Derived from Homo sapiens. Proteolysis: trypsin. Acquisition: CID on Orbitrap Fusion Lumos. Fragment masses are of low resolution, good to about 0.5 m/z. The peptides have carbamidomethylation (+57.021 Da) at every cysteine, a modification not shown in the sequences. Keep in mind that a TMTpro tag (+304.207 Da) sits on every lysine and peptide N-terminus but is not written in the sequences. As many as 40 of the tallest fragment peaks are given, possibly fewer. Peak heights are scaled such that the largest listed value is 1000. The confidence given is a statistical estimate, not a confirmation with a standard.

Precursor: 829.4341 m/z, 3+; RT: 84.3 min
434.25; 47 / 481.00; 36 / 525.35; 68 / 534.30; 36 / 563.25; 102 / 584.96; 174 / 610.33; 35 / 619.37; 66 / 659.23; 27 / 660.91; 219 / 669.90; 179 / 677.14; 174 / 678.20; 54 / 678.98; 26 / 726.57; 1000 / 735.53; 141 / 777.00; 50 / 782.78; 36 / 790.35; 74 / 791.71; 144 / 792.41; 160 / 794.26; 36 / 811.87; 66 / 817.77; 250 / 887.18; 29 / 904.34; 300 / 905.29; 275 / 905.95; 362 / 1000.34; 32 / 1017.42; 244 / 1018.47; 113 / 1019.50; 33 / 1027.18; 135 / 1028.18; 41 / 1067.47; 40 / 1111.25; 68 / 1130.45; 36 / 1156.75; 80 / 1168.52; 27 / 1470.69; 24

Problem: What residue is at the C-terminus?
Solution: The residue is arginine (R).

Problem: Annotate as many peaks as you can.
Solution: y3 at 434.25; y4 at 563.25; y5 at 677.14; y6 at 790.35; y7 at 904.34; y8 at 1017.42; y9 at 1130.45; b4 at 794.26; b7 at 1067.47; b8 at 1168.52; b8^2 at 584.96; b11^2 at 735.53; b12^2 at 792.41; b14^2 at 905.95; b16^2 at 1027.18; b18^2 at 1156.75; y5-H2O at 659.23; y8-NH3 at 1000.34; b9-H2O^2 at 619.37; b10-H2O^2 at 669.90; b11-H2O^2 at 726.57; b12-H2O^2 at 782.78; y5 iso1 at 678.20; y8 iso1 at 1018.47

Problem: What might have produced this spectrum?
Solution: VNFETTATSTILNINECVR (high, 99%)

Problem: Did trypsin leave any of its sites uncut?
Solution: There are none.

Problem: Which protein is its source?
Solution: Titin (TTN, Q8WZ42), residues 22039 to 22057.